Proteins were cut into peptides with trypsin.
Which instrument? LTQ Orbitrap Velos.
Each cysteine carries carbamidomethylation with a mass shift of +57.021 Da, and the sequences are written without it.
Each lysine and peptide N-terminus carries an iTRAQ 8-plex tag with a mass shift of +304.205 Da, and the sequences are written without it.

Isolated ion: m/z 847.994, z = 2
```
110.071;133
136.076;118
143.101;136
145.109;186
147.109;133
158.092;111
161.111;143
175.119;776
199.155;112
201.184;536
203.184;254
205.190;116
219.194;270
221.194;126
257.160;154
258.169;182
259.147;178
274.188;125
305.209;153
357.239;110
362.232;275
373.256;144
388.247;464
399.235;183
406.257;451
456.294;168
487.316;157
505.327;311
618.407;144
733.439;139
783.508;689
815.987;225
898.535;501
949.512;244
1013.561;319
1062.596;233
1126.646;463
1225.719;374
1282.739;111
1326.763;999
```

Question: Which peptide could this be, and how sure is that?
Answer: TVLDDTLIM(+15.99)VVR
Estimated confidence: very high, 99%

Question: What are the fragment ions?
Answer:
ion	m/z
y1	175.119
y7-64	783.508
y8-64	898.535
y10-64	1126.646
b1	406.257
y11-64	1225.719
y9-64	1013.561
b2	505.327
b6	949.512
b7	1062.596
parent-64(2+)	815.987
y4-64	456.294
b2-18	487.316
y2-17	257.160
y3	373.256
b3	618.407
b4	733.439
y2	274.188
y1-17	158.092

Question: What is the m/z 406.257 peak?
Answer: m/z 406.257 is assigned as b1, that is, the first residue (T), charge 1+.